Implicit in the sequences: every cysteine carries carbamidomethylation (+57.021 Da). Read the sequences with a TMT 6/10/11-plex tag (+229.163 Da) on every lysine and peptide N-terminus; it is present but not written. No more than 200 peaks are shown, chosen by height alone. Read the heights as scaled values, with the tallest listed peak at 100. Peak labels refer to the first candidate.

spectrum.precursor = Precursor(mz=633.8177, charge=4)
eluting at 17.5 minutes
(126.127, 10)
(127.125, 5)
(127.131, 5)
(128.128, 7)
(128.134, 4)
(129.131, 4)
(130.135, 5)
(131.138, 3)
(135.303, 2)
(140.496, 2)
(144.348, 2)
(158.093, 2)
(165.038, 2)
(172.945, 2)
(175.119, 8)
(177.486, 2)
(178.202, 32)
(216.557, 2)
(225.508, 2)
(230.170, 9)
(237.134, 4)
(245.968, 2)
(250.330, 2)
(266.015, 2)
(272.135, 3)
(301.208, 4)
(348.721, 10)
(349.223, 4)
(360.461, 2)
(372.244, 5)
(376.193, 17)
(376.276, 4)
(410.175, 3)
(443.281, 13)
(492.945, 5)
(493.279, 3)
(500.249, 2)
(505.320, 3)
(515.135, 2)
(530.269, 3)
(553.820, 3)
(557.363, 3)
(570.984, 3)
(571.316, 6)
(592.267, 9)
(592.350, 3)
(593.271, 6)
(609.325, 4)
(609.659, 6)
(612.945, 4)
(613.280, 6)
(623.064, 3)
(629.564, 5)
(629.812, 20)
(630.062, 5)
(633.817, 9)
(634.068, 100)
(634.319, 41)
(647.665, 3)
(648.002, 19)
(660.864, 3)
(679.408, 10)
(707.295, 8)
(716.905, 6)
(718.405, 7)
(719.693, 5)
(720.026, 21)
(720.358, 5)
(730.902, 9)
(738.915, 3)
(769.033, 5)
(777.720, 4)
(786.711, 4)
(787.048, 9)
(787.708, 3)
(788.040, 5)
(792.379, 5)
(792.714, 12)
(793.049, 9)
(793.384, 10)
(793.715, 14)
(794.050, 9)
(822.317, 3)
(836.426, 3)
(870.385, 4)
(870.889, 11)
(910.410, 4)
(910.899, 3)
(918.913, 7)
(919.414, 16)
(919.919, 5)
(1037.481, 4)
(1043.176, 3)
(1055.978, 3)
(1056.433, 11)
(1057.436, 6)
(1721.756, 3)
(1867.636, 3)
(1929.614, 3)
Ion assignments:
175.119 → y1 +R
376.193 → y3 +SN
592.267 → y5 +TD
707.295 → y6 +D
822.317 → y7 +D
1056.433 → y9 +PH
870.385 → y17^2+
918.913 → y18^2+ +P
612.945 → y18^3+
301.208 → b1 +A
372.244 → b2 +A
443.281 → b3 +A
348.721 → b5^2+ +PR
660.864 → b13^2+
738.915 → b14^2+ +R
492.945 → b14^3+
570.984 → b16^3+ +PH
609.325 → b17^3+ +D
647.665 → b18^3+ +D
719.693 → b20^3+ +TD
786.711 → b22^3+ +SN
158.093 → y1-NH3
272.135 → y2-NH3
1721.756 → y17-H2O
679.408 → b5-NH3
629.564 → parent-NH3^4+
633.817 → parent^4+
230.170 → intact tag
126.127 → tag reporter
127.125 → tag reporter
127.131 → tag reporter
128.128 → tag reporter
128.134 → tag reporter
129.131 → tag reporter
130.135 → tag reporter
131.138 → tag reporter
349.223 → b5^2+ iso1
493.279 → b14^3+ iso1
593.271 → y5 iso1
609.659 → b17^3+ iso1
613.280 → y18^3+ iso1
787.048 → b22^3+ iso1
1057.436 → y9 iso1
Sequences that fit:
1. AAAPRPPGSAASGRPHDDTDSNR: almost certain
Modified residues: only the fixed ones
Elemental formula: C100[13C]4H167N36[15N]O37
Precursor mass error: -0.4 ppm
Explained intensity: 36%
Protein: WAS/WASL-interacting protein family member 2 (Wipf2, Q6PEV3)
Order not shown by the fragments: P4-R5, P7-G13, P15-H16, T19-D20, S21-N22

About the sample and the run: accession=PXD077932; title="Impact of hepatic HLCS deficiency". Derived from Mus musculus. Protease for the digest: trypsin. Note that the data were acquired on Orbitrap Fusion Lumos with HCD fragmentation.